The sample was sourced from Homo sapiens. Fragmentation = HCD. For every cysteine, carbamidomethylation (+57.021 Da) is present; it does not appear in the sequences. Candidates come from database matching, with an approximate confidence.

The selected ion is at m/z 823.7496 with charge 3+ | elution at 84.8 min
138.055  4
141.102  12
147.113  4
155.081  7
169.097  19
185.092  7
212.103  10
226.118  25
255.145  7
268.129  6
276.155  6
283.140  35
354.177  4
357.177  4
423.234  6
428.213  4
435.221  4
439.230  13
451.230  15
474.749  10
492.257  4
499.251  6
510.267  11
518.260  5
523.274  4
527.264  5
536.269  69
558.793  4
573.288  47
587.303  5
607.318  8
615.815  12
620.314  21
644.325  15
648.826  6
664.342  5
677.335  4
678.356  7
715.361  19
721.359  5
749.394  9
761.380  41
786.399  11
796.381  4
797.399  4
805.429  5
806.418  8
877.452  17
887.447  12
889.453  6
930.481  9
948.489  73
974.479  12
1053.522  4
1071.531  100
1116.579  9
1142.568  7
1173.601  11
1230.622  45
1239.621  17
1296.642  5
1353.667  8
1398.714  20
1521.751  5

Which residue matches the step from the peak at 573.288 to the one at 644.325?
The match is alanine (A): gap 71.037, residue mass 71.037.

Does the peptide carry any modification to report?
No, there is none to report.

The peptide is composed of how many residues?
Number of residues: 30.

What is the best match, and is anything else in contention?
#1 VGAGGPAPAAGAAPAGGPAPSTAAAPAEEK (prob. 0.99)

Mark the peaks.
147.11 -> y1; 276.16 -> y2; 573.29 -> y5; 644.33 -> y6; 715.36 -> y7; 786.40 -> y8; 887.45 -> y9; 974.48 -> y10; 1071.53 -> y11; 536.27 -> y11 2+; 1142.57 -> y12; 1239.62 -> y13; 620.31 -> y13 2+; 1296.64 -> y14; 648.83 -> y14 2+; 1353.67 -> y15; 677.34 -> y15 2+; 1521.75 -> y17; 761.38 -> y17 2+; 439.23 -> b6; 510.27 -> b7; 607.32 -> b8; 678.36 -> b9; 749.39 -> b10; 806.42 -> b11; 877.45 -> b12; 948.49 -> b13; 1116.58 -> b15; 1173.60 -> b16; 1230.62 -> b17; 1398.71 -> b19; 435.22 -> y9-H2O 2+; 1053.52 -> y11-H2O; 527.26 -> y11-H2O 2+; 492.26 -> b7-H2O; 930.48 -> b13-H2O; 141.10 -> internal PA-CO; 155.08 -> internal GP; 169.10 -> internal PA; 185.09 -> internal PS; 212.10 -> internal GGP; 226.12 -> internal GPA; 283.14 -> internal AGGP; 357.18 -> internal APST; 428.21 -> internal PSTAA; 451.23 -> internal PAGGPA; 499.25 -> internal PSTAAA

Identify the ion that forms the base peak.
Assignment for m/z 1071.531: y11, i.e. the last 11 residues (PSTAAAPAEEK), charge 1+.